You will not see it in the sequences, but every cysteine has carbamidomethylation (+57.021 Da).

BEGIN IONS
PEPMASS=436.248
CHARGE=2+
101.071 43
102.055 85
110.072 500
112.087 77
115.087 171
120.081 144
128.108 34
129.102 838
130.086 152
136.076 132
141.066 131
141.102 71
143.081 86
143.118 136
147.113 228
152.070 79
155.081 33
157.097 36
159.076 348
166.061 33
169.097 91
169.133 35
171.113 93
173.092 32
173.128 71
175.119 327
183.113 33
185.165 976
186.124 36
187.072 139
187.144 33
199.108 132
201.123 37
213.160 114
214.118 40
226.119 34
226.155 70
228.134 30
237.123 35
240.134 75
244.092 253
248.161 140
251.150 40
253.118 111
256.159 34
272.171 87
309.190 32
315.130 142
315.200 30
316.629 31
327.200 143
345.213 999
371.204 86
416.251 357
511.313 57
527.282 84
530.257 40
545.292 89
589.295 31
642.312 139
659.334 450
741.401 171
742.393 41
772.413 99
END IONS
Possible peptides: {"VINEAPTK": "99%"}
Modifications: none | Molecular formula: C38H66N10O13 | Explained intensity: 61% | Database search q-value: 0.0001 | Source protein: RCC1-like domain-containing protein (NCU05513, Q7S6S6) | Protein positions: 186-193 | Species: Neurospora crassa | Order taken from the database: none
Peak annotations: 102.06 = imm E, 129.10 = y(1)-H2O+, 130.09 = y(1)-NH3+, 141.10 = internal AP-CO, 147.11 = y(1)+, 169.10 = internal AP, 171.11 = internal PT-CO, 185.17 = a(2)+, 199.11 = internal PT, 213.16 = b(2)+, 228.13 = internal IN, 244.09 = internal NE, 248.16 = y(2)+, 309.19 = b(3)-H2O+, 315.13 = internal NEA, 327.20 = b(3)+, 345.21 = y(3)+, 416.25 = y(4)+, 527.28 = b(5)+, 545.29 = y(5)+, 642.31 = y(6)-NH3+, 659.33 = y(6)+, 772.41 = y(7)+

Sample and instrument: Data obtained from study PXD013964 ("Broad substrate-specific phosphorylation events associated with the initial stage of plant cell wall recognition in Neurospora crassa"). The sample analysed here came from Neurospora crassa. Experimental condition: strain: FGSC 2489; genotype: wild type; medium: Vogel's salts, pre-grown on 2% sucrose; treatment: glucomannodextrins; dose: 2 mM; time: 2 minute. The digestion used trypsin. Instrument = Q Exactive.